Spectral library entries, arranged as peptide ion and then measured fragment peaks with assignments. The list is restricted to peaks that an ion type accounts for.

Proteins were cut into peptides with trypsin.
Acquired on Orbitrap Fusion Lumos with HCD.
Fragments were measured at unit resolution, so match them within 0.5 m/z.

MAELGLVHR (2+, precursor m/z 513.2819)
```
175.05: 44 "y1 or a2"
203.08: 33 "b2"
295.17: 3 "y2-NH3"
304.22: 3 "a3"
312.18: 12 "y2"
314.13: 5 "b3-H2O"
332.15: 37 "b3"
403.39: 18 "y7-H2O++"
411.27: 17 "y3"
447.98: 15 "y8++"
502.25: 4 "b5"
524.40: 12 "y4"
525.43: 4 "y4 isotope"
581.40: 100 "y5"
582.42: 26 "y5 isotope"
694.47: 49 "y6"
695.47: 25 "y6 isotope"
805.48: 7 "y7-H2O"
823.52: 55 "y7"
824.47: 30 "y7 isotope"
876.52: 3 "y8-H2O"
894.52: 42 "y8"
895.59: 17 "y8 isotope"
```
Estimated confidence: almost certain

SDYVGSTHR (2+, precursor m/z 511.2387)
```
175.08: 9 "a2 or y1"
203.09: 8 "b2"
312.12: 2 "y2"
366.19: 26 "b3"
367.16: 5 "b3 isotope"
410.45: 9 "y7++"
413.31: 3 "y3"
437.22: 3 "a4"
465.34: 2 "b4"
500.29: 8 "y4"
522.21: 2 "b5"
539.36: 4 "y5-H2O"
540.24: 5 "y5-NH3"
557.30: 100 "y5"
558.34: 29 "y5 isotope"
656.38: 36 "y6"
657.31: 16 "y6 isotope"
819.44: 14 "y7"
820.44: 8 "y7 isotope"
916.50: 2 "y8-H2O"
```
Estimated confidence: almost certain

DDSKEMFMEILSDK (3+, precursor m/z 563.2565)
```
203.07: 21 "a2"
231.05: 23 "b2"
262.15: 31 "y2"
332.14: 17 "y3-NH3"
349.14: 86 "y3"
350.18: 16 "y3 isotope"
418.38: 20 "y7++ or b7-H2O++"
446.21: 16 "b4"
462.26: 100 "y4"
463.35: 30 "y4 isotope"
575.33: 93 "y5"
576.46: 33 "y5 isotope"
686.29: 42 "y11++"
704.37: 85 "y6"
705.41: 50 "y6 isotope"
706.34: 56 "b6"
707.21: 20 "b6 isotope"
729.62: 16 "y12++"
835.44: 65 "y7"
836.49: 20 "y7 isotope"
853.37: 70 "b7"
854.35: 41 "b7 isotope"
984.43: 16 "b8"
1113.50: 36 "y9 or b9"
```
Estimated confidence: almost certain

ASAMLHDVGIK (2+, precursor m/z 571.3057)
```
159.06: 17 "b2"
212.11: 47 "b3-H2O"
230.10: 36 "b3"
317.25: 21 "y3"
333.22: 9 "a4"
361.21: 17 "b4"
391.41: 19 "y7++"
416.36: 46 "y4"
417.35: 12 "y4 isotope"
456.93: 42 "y8++"
492.51: 52 "y9++"
514.32: 11 "y5-NH3"
531.36: 35 "y5"
536.05: 39 "y10++"
562.65: 95 "p-H2O++"
668.42: 100 "y6"
669.33: 49 "y6 isotope"
726.35: 26 "b7"
781.48: 67 "y7"
782.49: 29 "y7 isotope"
825.43: 18 "b8"
826.29: 11 "b8 isotope"
882.43: 35 "b9"
883.39: 16 "b9 isotope"
912.61: 40 "y8"
913.55: 19 "y8 isotope"
983.59: 33 "y9"
984.54: 17 "y9 isotope"
995.49: 15 "b10"
```
Estimated confidence: almost certain

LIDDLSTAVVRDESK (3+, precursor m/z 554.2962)
```
199.56: 100 "a2"
234.41: 23 "y2"
457.51: 6 "b4"
502.88: 8 "y9++"
546.46: 28 "y10++"
602.98: 27 "y11++"
634.57: 14 "y5"
635.57: 4 "y5 isotope"
660.57: 30 "y12++"
733.56: 24 "y6"
734.54: 9 "y6 isotope"
774.79: 59 "y14++"
832.61: 29 "y7"
833.55: 14 "y7 isotope"
903.64: 38 "y8"
904.59: 18 "y8 isotope"
1004.66: 39 "y9"
1005.61: 21 "y9 isotope"
1091.69: 50 "y10"
1092.60: 30 "y10 isotope"
```
Estimated confidence: almost certain